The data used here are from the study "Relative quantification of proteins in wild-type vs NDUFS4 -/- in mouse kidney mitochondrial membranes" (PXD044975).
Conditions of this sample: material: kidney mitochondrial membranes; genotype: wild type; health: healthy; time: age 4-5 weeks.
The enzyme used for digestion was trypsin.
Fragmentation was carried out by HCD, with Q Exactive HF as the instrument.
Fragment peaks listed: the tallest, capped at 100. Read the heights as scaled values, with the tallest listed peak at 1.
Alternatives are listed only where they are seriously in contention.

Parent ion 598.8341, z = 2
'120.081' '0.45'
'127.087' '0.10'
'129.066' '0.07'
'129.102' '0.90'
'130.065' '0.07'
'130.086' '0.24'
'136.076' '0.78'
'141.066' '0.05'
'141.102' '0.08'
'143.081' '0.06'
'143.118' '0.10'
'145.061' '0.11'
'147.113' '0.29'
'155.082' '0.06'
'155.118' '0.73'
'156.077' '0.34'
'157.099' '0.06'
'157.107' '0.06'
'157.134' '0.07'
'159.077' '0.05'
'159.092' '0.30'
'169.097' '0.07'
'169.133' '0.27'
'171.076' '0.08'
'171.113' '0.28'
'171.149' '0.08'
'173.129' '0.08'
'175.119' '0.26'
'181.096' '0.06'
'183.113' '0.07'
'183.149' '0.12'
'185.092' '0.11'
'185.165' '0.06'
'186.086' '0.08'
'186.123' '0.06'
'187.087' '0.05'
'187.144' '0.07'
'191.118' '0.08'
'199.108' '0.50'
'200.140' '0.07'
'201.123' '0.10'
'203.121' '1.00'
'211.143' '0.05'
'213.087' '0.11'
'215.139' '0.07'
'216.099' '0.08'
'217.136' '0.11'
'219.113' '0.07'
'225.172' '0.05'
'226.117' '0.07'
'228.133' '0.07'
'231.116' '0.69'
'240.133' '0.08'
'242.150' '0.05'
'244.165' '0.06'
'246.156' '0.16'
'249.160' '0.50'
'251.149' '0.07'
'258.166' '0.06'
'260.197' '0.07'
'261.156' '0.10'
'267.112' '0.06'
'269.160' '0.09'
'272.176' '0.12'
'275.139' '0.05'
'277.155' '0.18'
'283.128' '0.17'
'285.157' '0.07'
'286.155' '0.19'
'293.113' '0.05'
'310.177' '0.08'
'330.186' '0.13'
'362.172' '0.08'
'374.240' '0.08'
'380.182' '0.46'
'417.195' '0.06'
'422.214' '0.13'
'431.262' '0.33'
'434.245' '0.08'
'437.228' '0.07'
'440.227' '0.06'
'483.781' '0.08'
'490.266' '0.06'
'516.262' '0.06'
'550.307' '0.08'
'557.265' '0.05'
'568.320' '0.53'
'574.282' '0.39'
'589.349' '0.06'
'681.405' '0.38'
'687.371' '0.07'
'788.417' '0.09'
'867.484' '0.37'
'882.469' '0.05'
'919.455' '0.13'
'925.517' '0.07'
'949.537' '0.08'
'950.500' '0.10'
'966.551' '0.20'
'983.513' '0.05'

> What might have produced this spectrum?
* VMVWIHGGGLK (99%)

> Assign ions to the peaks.
m/z 129.10: y1-18
m/z 130.09: y1-17
m/z 147.11: y1
m/z 159.09: immonium W
m/z 203.12: a2
m/z 228.13: internal GGL
m/z 231.12: b2
m/z 260.20: y2
m/z 285.16: internal GGGL
m/z 330.19: b3
m/z 374.24: y4
m/z 417.20: internal MVW
m/z 431.26: y5
m/z 434.25: y8^2
m/z 437.23: internal WIH
m/z 483.78: y9^2
m/z 516.26: b4
m/z 568.32: y6
m/z 681.41: y7
m/z 867.48: y8
m/z 919.46: b9-18
m/z 966.55: y9